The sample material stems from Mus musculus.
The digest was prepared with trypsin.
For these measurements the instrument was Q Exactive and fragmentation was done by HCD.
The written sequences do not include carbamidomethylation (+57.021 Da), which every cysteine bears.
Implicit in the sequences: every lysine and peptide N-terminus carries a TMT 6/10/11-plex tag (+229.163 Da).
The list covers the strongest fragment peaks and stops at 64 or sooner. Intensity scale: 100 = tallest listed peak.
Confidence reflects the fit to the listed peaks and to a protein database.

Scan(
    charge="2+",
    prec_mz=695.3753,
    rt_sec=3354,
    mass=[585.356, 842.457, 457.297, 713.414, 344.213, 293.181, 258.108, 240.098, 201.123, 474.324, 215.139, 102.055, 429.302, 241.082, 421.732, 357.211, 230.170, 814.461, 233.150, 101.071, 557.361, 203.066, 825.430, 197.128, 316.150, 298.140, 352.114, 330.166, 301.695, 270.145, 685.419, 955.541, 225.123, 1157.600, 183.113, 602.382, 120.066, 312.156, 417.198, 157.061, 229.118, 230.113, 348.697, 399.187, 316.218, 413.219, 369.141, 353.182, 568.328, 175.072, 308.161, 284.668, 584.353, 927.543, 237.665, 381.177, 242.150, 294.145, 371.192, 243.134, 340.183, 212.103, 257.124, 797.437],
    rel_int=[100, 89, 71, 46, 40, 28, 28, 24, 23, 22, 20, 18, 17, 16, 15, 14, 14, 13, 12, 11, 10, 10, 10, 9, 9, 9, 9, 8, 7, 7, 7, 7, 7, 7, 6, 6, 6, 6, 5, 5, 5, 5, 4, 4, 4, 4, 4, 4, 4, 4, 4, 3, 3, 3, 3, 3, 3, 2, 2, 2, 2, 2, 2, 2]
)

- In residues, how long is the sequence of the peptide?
  The peptide is 10 residues long.

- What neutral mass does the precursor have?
  The value is 1388.736 Da, the product of (m/z − 1.00728) and 2.

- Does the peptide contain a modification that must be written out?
  No, none.

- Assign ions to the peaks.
  120.066,y1
233.150,y2
344.213,b1
457.297,b2
585.356,b3
713.414,b4
842.457,b5
955.541,b6
1157.600,b8
102.055,y1-H2O
215.139,y2-H2O
330.166,y3-H2O
417.198,y4-H2O
568.328,b3-NH3
825.430,b5-NH3
316.218,a1
429.302,a2
557.361,a3
685.419,a4
814.461,a5
927.543,a6
175.072,internal SD-CO
183.113,internal IS-H2O
201.123,internal IS
203.066,internal SD
225.123,internal EI-H2O
229.118,internal DL
230.113,internal QE-CO
240.098,internal QE-H2O
242.150,internal LQ
243.134,internal EI
257.124,internal QQ
258.108,internal QE
298.140,internal ISD-H2O
316.150,internal ISD
353.182,internal QEI-H2O
371.192,internal QEI
101.071,imm Q
230.170,tag ion

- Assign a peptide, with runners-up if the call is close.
  NLQQEISDLT (prob. 99%)

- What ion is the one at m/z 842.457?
  The identity of the m/z 842.457 peak is b5: the first 5 residues (NLQQE), charge 1+.

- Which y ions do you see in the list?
  y1 and y2.